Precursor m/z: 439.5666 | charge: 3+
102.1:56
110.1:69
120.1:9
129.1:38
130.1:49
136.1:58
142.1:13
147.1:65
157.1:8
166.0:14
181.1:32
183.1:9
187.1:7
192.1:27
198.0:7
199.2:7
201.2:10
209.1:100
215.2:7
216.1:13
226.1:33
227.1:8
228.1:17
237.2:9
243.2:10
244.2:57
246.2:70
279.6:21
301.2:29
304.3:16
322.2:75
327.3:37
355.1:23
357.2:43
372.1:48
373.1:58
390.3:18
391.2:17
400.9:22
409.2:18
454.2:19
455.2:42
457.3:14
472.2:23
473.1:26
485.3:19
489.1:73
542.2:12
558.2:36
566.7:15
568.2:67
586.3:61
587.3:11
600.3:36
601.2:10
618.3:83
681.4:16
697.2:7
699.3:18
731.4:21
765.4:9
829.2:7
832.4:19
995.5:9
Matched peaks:
120.1  immonium F
129.1  y1-H2O
147.1  y1
157.1  a2
226.1  y2-H2O
237.2  y4++
244.2  y2
301.2  y6++
473.1  y4
566.7  y11++
829.2  y8
Plausible peptides:
1) LAVFGDLGADNPK (98%)
Formula: C59H93N15O19 | Calculated monoisotopic mass: 1315.6772 Da | Precursor mass error: +0.6 ppm | Explained intensity: 16% | Cleavages seen: 6 of 12 | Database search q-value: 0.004

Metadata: The digest was prepared with trypsin. The instrument in this experiment was Orbitrap Fusion Lumos. MS2 resolution: low (0.5 m/z tolerance).